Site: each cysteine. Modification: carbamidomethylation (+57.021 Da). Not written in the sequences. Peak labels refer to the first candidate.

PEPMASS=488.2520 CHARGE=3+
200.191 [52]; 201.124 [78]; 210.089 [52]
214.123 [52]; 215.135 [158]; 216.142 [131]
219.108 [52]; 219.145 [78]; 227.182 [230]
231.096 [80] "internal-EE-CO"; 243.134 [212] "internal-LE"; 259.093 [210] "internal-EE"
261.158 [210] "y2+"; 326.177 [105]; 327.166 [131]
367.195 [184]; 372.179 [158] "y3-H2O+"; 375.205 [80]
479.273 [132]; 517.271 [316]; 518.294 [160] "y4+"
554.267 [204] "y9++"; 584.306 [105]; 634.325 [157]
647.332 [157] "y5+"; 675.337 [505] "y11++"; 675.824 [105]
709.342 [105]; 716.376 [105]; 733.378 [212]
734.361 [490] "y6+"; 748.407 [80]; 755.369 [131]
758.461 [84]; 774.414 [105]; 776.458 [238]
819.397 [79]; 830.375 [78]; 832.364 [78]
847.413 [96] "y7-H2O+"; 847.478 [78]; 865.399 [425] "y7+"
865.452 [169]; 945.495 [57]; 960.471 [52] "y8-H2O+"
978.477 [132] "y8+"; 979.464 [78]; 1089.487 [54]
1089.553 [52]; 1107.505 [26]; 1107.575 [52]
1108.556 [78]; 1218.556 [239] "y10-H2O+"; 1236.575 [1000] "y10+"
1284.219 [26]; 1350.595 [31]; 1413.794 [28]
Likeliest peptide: LLEEIMSEKENK (very strong, 99%)
Modifications: none
Formula: C62H107N15O23S
Precursor mass error: -3.0 ppm
Explained intensity: 51%
Bond coverage: 9 of 11
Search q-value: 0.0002

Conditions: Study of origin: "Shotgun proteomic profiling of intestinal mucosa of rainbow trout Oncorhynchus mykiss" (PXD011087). Species of origin: Oncorhynchus mykiss. Experimental condition: material: posterior intestinal mucosa; treatment: Yersinia ruckeri biotype 2 (A7959-11) bath exposure; time: 3 days post exposure; extract: FASP tryptic digest. The protease used was trypsin. The instrument was TripleTOF 5600.